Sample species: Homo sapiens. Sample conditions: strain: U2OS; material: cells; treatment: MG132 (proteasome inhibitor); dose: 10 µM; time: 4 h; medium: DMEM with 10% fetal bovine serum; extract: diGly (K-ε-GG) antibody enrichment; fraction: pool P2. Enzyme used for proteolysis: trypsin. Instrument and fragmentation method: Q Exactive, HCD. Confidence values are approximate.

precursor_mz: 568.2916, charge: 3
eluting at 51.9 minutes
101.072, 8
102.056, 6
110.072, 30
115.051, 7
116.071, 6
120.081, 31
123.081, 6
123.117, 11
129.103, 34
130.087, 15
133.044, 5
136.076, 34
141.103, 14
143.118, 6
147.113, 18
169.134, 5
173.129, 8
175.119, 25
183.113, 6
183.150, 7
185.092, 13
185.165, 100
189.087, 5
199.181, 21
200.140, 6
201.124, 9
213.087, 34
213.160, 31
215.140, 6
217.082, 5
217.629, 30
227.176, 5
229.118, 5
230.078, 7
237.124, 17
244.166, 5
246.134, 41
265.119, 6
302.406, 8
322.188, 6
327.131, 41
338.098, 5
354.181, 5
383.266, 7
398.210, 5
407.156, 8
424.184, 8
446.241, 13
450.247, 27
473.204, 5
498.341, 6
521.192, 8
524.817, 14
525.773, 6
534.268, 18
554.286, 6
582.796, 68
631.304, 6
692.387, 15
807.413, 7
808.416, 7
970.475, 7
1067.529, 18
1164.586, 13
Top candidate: IVPDNPPYDK[+114.0429]GAFR - 99%
PTMs: a diglycine remnant of ubiquitin on K10; Chemical formula: C77H115N21O23; Precursor mass error: +3.2 ppm; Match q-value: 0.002; Precursor neutral mass: 1701.853 Da; Order not fixed by the main ion series: I1-V2, P3-N5, G11-A12
Annotated peaks:
185.17: a2
582.80: y9(2+)
327.13: internal-PDN
136.08: imm(Y)
213.09: internal-PD
120.08: imm(F)
213.16: b2
450.25: y4
175.12: y1
534.27: y8(2+)
1067.53: y8
692.39: y5
1164.59: y9
185.09: internal-PD-CO
424.18: internal-PDNP
808.42: y6 isotope
970.48: y7
807.41: y6
230.08: internal-DN
322.19: y2
631.30: y10-NH3(2+)
473.20: internal-PPYD